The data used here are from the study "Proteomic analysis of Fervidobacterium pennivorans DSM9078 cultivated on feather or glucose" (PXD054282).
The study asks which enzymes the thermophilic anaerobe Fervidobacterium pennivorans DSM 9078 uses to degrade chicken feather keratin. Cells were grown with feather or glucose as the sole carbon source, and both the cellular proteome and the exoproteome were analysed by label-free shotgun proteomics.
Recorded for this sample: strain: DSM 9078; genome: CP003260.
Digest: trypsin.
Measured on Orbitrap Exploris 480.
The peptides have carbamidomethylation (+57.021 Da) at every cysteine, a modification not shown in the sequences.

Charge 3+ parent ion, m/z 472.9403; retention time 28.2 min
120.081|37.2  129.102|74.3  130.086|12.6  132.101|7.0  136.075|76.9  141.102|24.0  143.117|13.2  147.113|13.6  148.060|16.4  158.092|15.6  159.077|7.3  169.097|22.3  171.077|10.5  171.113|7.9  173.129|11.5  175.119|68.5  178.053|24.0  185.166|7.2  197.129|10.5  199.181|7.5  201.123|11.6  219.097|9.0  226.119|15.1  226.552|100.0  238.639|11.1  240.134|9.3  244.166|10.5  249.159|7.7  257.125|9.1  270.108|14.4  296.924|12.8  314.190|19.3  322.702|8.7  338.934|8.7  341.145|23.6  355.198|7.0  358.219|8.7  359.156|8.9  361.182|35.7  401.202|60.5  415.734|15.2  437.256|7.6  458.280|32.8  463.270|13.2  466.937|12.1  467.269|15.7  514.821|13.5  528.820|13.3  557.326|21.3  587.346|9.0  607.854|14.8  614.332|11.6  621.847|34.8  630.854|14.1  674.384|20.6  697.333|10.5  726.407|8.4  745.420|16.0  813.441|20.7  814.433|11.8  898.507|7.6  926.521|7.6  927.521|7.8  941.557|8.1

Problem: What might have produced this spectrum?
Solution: YRRPVASLIGER
Confidence in the match: 99%

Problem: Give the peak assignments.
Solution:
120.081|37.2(none)  129.102|74.3(none)  130.086|12.6(none)  132.101|7.0(none)  136.075|76.9(immonium Y)  141.102|24.0(none)  143.117|13.2(none)  147.113|13.6(none)  148.060|16.4(none)  158.092|15.6(y1-NH3)  159.077|7.3(none)  169.097|22.3(none)  171.077|10.5(none)  171.113|7.9(none)  173.129|11.5(none)  175.119|68.5(y1)  178.053|24.0(none)  185.166|7.2(none)  197.129|10.5(none)  199.181|7.5(none)  201.123|11.6(none)  219.097|9.0(none)  226.119|15.1(none)  226.552|100.0(none)  238.639|11.1(b3++)  240.134|9.3(none)  244.166|10.5(none)  249.159|7.7(none)  257.125|9.1(none)  270.108|14.4(none)  296.924|12.8(none)  314.190|19.3(none)  322.702|8.7(none)  338.934|8.7(none)  341.145|23.6(none)  355.198|7.0(internal PVAS)  358.219|8.7(none)  359.156|8.9(none)  361.182|35.7(y3)  401.202|60.5(none)  415.734|15.2(b7++)  437.256|7.6(none)  458.280|32.8(none)  463.270|13.2(b8-H2O++)  466.937|12.1(parent-H2O+++)  467.269|15.7(parent-NH3+++)  514.821|13.5(none)  528.820|13.3(b9++)  557.326|21.3(b10++)  587.346|9.0(y5)  607.854|14.8(none)  614.332|11.6(none)  621.847|34.8(b11++)  630.854|14.1(none)  674.384|20.6(y6)  697.333|10.5(none)  726.407|8.4(b6-NH3)  745.420|16.0(y7)  813.441|20.7(b7-NH3)  814.433|11.8(none)  898.507|7.6(none)  926.521|7.6(b8-NH3)  927.521|7.8(b8-NH3 iso1)  941.557|8.1(none)